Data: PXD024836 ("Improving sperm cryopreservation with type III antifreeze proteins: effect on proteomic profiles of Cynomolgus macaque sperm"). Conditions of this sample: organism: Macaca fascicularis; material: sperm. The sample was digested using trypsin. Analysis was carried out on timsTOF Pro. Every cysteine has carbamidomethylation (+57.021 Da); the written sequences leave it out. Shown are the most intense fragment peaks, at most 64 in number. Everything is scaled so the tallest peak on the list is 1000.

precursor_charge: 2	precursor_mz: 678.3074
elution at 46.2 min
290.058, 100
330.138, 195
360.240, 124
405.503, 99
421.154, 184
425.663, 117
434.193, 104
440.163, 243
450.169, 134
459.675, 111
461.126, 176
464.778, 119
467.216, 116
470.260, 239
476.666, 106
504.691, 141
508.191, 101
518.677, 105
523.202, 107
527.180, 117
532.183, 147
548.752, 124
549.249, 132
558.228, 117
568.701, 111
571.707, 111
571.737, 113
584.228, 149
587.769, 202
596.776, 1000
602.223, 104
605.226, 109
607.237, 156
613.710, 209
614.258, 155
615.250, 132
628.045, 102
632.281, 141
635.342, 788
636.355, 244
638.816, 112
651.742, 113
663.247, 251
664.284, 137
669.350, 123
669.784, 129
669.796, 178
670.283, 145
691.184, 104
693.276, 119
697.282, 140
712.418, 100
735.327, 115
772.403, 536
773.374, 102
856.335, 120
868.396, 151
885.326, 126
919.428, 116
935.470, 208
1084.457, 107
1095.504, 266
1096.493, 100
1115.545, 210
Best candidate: YPCYHSYLPR, 0.99
Modified residues: only the fixed ones
Molecular formula: C63H86N16O16S
Calculated mass: 1354.6128 Da
Neutral mass: 1354.600 Da
Marked peaks: 635.342: y5, 772.403: y6 +H, 935.470: y7 +Y, 1095.504: y8 +C, 596.776: y9(2+) +P, 421.154: b3 +YPC, 584.228: b4 +Y, 1084.457: b8, 587.769: y9-18(2+), 669.796: precursor-17(2+)